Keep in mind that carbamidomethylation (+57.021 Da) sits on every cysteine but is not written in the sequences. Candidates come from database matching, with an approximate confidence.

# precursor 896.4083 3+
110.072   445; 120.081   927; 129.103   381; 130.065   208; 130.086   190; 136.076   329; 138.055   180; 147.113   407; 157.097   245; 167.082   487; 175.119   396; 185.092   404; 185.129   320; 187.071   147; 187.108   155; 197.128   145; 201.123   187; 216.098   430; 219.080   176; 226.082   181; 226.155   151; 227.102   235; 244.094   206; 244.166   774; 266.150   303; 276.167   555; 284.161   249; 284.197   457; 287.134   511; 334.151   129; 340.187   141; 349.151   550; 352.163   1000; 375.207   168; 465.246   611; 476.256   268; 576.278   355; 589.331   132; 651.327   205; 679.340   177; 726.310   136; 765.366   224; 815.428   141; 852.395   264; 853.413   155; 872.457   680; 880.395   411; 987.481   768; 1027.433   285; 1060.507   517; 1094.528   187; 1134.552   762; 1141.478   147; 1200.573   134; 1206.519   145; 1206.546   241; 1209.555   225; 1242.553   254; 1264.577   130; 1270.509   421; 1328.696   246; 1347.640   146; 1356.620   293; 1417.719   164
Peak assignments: 147.113 = y1+, 244.166 = y2+, 375.207 = y3+, 476.256 = y4+, 589.331 = y5+, 815.428 = y7+, 872.457 = y8+, 987.481 = y9+, 1134.552 = y10+, 1417.719 = y13+, 352.163 = b3+, 465.246 = b4+, 651.327 = b5+, 765.366 = b6+, 880.395 = b7+, 1027.433 = b8+, 1141.478 = b9+, 1270.509 = b10+, 129.103 = y1-H2O+, 130.086 = y1-NH3+, 226.155 = y2-H2O+, 334.151 = b3-H2O+, 1206.519 = b10-CH4SO+, 187.108 = a2+, 157.097 = int. PS-CO, 167.082 = int. PS-H2O, 185.092 = int. PS, 216.098 = int. NE-CO, 226.082 = int. NE-H2O, 227.102 = int. EP, 244.094 = int. NE, 266.150 = int. PSV-H2O, 284.161 = int. PSV, 340.187 = int. PEI, 110.072 = H immonium, 120.081 = F immonium
Putative peptide: DVHIWNDM(ox)NEPSVFN(deam)GPEITMPK
Estimated probability: 95%
Alternative assignments: none found
Mods: oxidation on M8 and deamidation on N15 | Precursor error: -0.5 ppm | Cleavages seen: 17 of 22 | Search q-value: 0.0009 | Measured neutral mass: 2686.203 Da | Order not fixed by the main ion series: D1-H3, P11-V13, P17-E18

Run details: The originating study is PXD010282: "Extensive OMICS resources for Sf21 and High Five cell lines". Species listed for the study: Spodoptera frugiperda and Trichoplusia ni. Sample details: strain: Sf21; material: cells; extract: tryptic peptides, high pH reversed-phase prefractionated; method: MaxQuant Andromeda peak list, HCD FTMS. Digestion protease: trypsin. Peaks come from MaxQuant's processed lists, in which most multiply charged fragments are given as 1+.